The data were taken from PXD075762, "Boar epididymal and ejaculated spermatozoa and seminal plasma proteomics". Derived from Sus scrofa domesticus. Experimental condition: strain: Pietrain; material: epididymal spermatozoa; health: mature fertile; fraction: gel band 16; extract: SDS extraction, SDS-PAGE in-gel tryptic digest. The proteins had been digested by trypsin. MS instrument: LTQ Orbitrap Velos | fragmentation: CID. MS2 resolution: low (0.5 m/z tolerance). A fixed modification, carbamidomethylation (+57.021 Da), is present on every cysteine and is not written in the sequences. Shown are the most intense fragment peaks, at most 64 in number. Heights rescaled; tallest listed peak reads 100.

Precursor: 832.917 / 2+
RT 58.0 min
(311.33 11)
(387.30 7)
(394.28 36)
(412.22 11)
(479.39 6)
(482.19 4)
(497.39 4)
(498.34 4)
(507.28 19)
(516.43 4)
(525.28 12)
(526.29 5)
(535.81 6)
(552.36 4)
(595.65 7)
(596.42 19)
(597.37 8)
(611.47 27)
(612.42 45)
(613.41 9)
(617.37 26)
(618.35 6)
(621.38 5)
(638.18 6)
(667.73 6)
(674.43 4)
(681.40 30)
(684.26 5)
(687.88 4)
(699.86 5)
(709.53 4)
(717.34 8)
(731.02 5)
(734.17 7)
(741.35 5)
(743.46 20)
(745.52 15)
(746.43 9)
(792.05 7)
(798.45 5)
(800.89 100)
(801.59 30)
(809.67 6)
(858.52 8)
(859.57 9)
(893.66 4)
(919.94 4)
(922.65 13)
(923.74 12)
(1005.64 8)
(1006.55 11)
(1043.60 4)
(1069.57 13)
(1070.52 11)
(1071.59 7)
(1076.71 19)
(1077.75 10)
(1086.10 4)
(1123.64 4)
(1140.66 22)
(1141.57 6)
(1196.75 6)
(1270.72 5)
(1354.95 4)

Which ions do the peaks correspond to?
y_5 at 681.40 | y_7 at 922.65 | y_8 at 1069.57 | y_9 at 1140.66 | b_3 at 311.33 | b_4 at 412.22 | b_5 at 525.28 | b_6 at 596.42 | b_7 at 743.46 | y_9-NH3 at 1123.64 | b_4-H2O at 394.28 | b_5-H2O at 507.28 | b_11-H2O at 1196.75 | a_5 at 497.39 | b_5+i at 526.29 | b_6+i at 597.37 | y_9+i at 1141.57

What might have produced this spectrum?
1. (pyro)-QQATIAFLKTEM(ox)ER (confidence 99%)

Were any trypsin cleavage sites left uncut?
Cleavage did not occur after K9; the total is 1.

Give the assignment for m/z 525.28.
m/z 525.28 is b_5: the first 5 residues (QQATI), charge 1+.

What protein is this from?
Leucine zipper protein 2 (LUZP2, A0A8D0WZU1), residues 108 to 121.